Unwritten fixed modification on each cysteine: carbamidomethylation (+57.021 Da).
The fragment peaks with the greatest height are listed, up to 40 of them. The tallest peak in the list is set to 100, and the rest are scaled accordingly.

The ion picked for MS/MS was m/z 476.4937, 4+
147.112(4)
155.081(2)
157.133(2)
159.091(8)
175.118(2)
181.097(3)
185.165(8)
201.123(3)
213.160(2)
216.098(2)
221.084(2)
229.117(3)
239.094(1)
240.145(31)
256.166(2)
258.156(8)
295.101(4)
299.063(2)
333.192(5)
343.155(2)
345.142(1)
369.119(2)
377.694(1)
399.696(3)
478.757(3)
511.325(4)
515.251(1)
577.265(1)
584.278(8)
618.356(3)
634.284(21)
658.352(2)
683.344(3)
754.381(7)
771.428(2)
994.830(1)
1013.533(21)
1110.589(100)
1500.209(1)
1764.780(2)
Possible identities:
  ERFDHILYTGCPPVAK (45%)
  ERFDHIIYTGCPPVAK (45%)
Mass alone cannot separate the I and L versions.
Precursor neutral mass: 1901.946 Da
Assignments for the leading candidate: {"y1": 147.11, "y2-NH3": 201.12, "y5++": 256.17, "a2": 258.16, "b5++": 343.16, "b6++": 399.70, "y5": 511.33}

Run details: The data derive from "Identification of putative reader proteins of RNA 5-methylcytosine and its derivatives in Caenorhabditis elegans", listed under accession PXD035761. Source organism: Caenorhabditis elegans. Whole-worm lysate pulldown with biotinylated modified RNA baits; TCEP reduction, iodoacetamide alkylation, Lys-C/trypsin digestion, C18 desalting; nano RP-LC (50 cm EASY-Spray C18, 4 h gradient) on Q Exactive, DDA top-15 HCD; MaxQuant, iBAQ. Digestion was done with trypsin. Instrument used: Q Exactive. The software merged each recognised isotope cluster into one peak at charge 1.